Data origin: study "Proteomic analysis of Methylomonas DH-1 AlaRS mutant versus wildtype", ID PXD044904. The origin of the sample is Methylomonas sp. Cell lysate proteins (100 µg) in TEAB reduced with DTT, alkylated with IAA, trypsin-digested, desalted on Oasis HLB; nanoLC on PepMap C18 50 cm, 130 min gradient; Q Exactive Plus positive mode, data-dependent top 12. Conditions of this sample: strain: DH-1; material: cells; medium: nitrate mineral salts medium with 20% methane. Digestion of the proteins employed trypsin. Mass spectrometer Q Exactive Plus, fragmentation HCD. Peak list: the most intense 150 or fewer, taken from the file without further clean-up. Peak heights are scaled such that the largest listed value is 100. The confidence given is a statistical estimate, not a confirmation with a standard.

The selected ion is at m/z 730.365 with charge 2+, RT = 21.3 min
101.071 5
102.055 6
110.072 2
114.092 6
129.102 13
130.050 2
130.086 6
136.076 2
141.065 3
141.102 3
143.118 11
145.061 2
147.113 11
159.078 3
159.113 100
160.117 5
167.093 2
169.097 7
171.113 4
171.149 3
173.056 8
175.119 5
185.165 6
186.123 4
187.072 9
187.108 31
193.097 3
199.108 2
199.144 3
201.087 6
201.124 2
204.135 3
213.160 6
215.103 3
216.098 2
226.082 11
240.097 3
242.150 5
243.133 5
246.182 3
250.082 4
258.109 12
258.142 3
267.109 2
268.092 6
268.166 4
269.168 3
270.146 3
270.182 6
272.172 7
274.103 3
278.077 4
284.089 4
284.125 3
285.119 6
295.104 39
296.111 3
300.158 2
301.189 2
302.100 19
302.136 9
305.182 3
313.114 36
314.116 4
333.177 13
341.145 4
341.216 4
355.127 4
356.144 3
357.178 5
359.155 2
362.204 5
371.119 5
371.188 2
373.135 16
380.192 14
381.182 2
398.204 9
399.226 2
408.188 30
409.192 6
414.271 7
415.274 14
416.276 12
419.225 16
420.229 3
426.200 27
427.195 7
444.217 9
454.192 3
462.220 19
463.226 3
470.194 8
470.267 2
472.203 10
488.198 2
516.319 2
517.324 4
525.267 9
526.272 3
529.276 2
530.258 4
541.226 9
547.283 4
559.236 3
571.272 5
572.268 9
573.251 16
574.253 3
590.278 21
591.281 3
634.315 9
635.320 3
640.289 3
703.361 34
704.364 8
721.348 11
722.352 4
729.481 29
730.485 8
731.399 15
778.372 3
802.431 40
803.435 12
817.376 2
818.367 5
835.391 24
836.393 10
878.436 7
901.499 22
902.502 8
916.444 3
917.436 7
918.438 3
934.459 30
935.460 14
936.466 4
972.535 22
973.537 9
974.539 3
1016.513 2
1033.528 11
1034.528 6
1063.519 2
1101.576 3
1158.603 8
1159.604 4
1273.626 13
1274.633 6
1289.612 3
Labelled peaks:
y1 147.113
y3 333.177
y4 462.220
y5 590.278
y6 703.361
y7 802.431
y8 901.499
y9 972.535
y10 1101.576
y11 1158.603
y12 1273.626
b2 187.108
b3 302.136
b4 359.155
b5 488.198
b6 559.236
y1-H2O 129.102
y1-NH3 130.086
y2-H2O 258.142
y5-H2O 572.268
y5-NH3 573.251
b2-H2O 169.097
b3-H2O 284.125
b4-H2O 341.145
b6-H2O 541.226
b7-H2O 640.289
a2 159.113
internal AV-CO 143.118
internal DG-CO 145.061
internal GE-CO 159.078
internal AV 171.113
internal VV-CO 171.149
internal DG 173.056
internal VI-CO 185.165
internal GE 187.072
internal VV 199.144
internal EA 201.087
internal VI 213.160
internal VD 215.103
internal QE-H2O 240.097
internal IQ 242.150
internal QE 258.109
internal AVV 270.182
internal DGE-H2O 284.089
internal EAV 300.158
internal DGE 302.100
internal VIQ 341.216
internal GEAV 357.178
internal DGEA 373.135
internal EAVV 399.226
immonium Q 101.071
immonium E 102.055
a2 iso1 160.117
y4 iso1 463.226
y5-NH3 iso1 574.253
y5 iso1 591.281
y6 iso1 704.364
y7 iso1 803.435
y8 iso1 902.502
y9 iso1 973.537
y9 iso2 974.539
y11 iso1 1159.604
y12 iso1 1274.633
Top candidate: SVDGEAVVIQEGEK
Certainty: confident, 99%
Modifications: none | Formula: C61H102N16O25 | Matched intensity: 50% | Bond coverage: 11 of 13 | From protein: Ribosome maturation factor RimP (rimP, A0A177N3A0) | Precursor neutral mass: 1458.715 Da